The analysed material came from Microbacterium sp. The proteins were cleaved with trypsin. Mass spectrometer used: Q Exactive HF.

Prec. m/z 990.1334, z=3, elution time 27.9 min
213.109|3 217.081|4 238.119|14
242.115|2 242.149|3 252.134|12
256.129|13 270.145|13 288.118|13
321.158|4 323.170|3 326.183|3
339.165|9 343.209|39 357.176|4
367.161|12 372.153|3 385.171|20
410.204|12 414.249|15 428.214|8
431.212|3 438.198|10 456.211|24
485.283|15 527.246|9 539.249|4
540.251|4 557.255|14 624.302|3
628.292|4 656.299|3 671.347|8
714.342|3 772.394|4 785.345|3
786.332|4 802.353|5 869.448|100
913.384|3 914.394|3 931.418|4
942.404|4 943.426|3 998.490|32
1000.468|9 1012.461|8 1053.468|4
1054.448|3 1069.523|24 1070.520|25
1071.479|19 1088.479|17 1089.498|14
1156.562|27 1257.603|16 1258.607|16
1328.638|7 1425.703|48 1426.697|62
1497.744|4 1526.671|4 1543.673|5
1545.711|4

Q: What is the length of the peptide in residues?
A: Residues: 30.

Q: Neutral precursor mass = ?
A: 2967.378 Da, calculated as (m/z − 1.00728) × 3.

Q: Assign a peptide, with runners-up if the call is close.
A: LSETQNEQSAPASEAPATSAEPTGEAAPAR - high, 99%

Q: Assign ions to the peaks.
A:
* 343.209 = y3 +PAR
* 414.249 = y4 +A
* 485.283 = y5 +A
* 671.347 = y7 +GE
* 772.394 = y8 +T
* 869.448 = y9 +P
* 998.490 = y10 +E
* 1069.523 = y11 +A
* 1156.562 = y12 +S
* 1257.603 = y13 +T
* 1328.638 = y14 +A
* 1425.703 = y15 +P
* 431.212 = b4
* 802.353 = b7 +QNE
* 1088.479 = b10 +QSA
* 1543.673 = b15
* 326.183 = y3-NH3
* 656.299 = b6-NH3
* 785.345 = b7-NH3
* 913.384 = b8-NH3
* 1526.671 = b15-NH3
* 217.081 = int(SE)
* 238.119 = int(SAP-H2O)
* 252.134 = int(PAT-H2O)
* 256.129 = int(SAP)
* 270.145 = int(PAT)
* 288.118 = int(ASE)
* 357.176 = int(PATS)
* 372.153 = int(QNE)
* 385.171 = int(PASE)
* 428.214 = int(PATSA)
* 456.211 = int(PASEA)
* 527.246 = int(PTGEAA)
* 557.255 = int(PATSAE)
* 914.394 = b8-NH3+i
* 1070.520 = y11+i
* 1258.607 = y13+i
* 1426.697 = y15+i